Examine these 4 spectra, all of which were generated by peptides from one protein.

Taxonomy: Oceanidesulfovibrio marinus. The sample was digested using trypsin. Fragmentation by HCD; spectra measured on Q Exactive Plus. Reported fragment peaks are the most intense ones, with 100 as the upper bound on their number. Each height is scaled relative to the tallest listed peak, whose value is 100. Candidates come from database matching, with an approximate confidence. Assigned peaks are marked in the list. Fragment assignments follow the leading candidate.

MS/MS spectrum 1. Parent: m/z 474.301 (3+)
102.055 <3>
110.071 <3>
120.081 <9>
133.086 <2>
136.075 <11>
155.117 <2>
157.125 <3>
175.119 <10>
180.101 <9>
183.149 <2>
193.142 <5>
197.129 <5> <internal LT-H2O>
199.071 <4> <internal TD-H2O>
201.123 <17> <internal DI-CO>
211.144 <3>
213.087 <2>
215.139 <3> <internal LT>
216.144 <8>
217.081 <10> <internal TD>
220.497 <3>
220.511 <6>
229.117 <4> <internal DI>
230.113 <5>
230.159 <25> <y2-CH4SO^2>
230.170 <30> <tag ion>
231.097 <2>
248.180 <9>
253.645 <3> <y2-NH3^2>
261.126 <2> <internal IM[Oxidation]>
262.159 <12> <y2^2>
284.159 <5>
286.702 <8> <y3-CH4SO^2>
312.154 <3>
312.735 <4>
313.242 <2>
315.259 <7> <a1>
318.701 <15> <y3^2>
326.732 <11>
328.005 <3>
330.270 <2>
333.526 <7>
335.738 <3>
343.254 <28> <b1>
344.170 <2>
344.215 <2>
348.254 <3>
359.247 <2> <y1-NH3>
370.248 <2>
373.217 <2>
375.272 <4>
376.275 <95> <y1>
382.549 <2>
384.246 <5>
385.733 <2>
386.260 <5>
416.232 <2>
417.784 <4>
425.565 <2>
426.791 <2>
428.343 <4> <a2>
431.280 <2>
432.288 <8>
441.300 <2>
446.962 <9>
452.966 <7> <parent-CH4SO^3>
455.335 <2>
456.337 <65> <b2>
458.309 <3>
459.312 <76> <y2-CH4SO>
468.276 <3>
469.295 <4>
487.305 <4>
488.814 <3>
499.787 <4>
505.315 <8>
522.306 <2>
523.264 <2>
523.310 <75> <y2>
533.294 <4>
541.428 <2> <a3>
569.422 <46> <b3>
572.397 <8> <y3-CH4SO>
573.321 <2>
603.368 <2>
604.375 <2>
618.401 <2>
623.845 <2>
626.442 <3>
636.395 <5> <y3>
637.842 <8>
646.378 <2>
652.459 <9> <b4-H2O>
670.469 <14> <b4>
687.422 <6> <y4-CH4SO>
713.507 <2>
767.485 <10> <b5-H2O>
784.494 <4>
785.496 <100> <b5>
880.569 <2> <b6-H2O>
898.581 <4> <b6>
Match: [TMT6plex]-LLLTDIM[Oxidation]K[TMT6plex]
Posterior probability: 0.99

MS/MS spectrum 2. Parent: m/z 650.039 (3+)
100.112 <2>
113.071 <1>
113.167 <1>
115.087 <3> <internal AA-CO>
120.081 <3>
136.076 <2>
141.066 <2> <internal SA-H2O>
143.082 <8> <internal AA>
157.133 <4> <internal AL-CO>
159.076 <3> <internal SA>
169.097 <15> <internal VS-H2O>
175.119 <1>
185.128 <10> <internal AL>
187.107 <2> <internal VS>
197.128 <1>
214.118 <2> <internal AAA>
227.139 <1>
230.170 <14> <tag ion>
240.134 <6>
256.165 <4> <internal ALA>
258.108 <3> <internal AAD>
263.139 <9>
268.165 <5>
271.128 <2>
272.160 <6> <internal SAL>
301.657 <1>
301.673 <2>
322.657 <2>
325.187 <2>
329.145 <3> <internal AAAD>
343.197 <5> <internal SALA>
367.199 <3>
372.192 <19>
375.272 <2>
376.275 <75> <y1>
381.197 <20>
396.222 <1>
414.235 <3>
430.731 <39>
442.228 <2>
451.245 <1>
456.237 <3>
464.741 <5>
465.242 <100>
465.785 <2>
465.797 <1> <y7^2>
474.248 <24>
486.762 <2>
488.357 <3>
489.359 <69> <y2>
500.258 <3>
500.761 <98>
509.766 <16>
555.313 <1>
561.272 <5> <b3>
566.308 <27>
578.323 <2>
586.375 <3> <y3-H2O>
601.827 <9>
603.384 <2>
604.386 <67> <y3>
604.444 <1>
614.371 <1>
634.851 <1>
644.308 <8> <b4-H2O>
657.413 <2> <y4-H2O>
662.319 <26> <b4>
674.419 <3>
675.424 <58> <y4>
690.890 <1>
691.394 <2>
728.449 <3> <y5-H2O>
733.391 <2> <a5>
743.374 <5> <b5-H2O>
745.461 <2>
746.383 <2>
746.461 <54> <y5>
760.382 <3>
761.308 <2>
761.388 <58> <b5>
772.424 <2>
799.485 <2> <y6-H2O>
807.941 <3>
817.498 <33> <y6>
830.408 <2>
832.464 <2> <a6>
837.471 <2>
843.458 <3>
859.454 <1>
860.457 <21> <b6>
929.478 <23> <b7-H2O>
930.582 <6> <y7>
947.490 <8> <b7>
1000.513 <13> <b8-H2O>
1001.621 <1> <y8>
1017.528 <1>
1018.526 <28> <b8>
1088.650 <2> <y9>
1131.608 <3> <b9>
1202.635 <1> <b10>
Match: [TMT6plex]-DTDTVVSALAAADLK[TMT6plex]
Posterior probability: 0.99

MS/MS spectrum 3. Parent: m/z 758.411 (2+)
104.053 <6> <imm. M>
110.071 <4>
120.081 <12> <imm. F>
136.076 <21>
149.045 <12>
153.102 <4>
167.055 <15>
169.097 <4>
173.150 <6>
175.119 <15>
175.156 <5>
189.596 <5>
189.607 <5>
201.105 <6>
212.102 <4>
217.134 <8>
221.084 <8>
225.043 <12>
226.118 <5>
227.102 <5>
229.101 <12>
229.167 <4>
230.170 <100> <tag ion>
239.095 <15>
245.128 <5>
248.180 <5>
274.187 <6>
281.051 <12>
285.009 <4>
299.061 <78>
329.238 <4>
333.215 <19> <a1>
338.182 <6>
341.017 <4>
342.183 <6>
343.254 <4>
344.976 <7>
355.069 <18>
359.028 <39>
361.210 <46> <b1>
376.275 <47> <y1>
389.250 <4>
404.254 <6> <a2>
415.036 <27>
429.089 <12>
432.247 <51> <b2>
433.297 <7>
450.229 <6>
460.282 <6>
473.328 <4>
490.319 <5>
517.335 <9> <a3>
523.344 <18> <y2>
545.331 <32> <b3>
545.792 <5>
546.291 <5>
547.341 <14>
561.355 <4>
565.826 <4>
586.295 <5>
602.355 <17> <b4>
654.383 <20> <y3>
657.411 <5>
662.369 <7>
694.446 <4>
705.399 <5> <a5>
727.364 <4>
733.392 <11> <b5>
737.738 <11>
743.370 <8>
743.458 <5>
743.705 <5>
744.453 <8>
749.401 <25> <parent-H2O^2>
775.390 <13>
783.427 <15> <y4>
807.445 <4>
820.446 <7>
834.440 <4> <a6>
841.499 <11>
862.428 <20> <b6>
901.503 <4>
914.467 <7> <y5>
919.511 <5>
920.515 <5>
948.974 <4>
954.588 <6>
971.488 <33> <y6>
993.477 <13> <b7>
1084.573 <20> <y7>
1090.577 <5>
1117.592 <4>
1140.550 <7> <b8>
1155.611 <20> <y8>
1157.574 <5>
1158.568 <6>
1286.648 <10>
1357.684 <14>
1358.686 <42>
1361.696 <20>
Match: [TMT6plex]-MALGMEMFK[TMT6plex]
Posterior probability: 0.99

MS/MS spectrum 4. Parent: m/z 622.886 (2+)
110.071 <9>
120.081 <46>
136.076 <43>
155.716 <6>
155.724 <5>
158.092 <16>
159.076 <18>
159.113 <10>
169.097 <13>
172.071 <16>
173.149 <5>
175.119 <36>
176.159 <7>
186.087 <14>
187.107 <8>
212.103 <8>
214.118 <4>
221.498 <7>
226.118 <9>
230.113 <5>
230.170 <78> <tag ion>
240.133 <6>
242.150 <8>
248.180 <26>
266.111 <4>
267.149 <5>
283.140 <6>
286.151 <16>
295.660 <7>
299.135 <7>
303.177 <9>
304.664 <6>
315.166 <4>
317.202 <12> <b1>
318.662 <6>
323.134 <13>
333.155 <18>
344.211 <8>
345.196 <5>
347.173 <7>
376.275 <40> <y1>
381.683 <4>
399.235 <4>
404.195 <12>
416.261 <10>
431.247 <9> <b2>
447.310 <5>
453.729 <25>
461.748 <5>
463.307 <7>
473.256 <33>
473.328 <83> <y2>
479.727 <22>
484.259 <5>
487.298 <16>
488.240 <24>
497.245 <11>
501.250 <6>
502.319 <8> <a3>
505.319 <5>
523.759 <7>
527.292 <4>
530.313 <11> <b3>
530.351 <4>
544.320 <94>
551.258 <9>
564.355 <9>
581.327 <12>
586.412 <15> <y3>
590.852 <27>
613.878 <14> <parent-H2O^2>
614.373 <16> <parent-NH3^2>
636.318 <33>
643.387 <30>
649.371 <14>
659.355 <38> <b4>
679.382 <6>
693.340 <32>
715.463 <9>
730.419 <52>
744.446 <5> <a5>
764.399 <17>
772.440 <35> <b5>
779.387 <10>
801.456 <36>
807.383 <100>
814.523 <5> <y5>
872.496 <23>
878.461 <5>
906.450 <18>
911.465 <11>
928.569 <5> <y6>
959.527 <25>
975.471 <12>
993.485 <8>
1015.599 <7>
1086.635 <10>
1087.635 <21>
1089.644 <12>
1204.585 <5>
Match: [TMT6plex]-SNVEIPK[TMT6plex]
Posterior probability: 0.98

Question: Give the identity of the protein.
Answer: inorganic diphosphatase (DQK91_20870, A0A6M4XCM7).

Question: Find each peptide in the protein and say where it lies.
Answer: DTDTVVSALAAADLK (12-26), SNVEIPK (127-133), MALGMEMFK (176-184), LLLTDIMK (249-256).

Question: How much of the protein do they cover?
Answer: They cover 39 of 306 residues (13%).